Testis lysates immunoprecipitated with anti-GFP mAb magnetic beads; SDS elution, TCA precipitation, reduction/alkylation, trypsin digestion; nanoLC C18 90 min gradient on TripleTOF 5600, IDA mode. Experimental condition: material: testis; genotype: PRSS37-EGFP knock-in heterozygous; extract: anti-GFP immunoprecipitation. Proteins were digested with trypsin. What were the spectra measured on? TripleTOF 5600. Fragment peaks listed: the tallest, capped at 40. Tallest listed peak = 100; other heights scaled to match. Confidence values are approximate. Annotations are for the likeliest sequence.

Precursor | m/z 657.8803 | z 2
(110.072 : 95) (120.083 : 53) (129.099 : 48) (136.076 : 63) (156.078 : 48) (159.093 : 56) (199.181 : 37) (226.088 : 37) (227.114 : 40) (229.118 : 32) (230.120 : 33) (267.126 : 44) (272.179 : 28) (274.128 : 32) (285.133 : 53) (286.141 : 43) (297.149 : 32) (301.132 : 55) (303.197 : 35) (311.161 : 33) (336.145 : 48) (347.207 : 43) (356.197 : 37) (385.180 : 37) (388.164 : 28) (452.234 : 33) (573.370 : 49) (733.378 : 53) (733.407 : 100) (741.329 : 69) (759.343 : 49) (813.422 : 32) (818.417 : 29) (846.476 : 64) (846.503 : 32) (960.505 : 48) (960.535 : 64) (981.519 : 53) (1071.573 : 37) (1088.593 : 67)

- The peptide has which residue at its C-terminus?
  That is arginine (R).

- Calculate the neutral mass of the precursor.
  It is 1313.746 Da, since (m/z − 1.00728) × 2 gives that value.

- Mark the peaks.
  347.21: y3
573.37: y5
733.41: y6
960.54: y8
1088.59: y9
1071.57: y9-NH3
199.18: a2
356.20: internal LQN
388.16: internal NLC[+57.0215]

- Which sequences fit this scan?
  LLQNLC[+57.0215]LLATR
Probability correct: 99%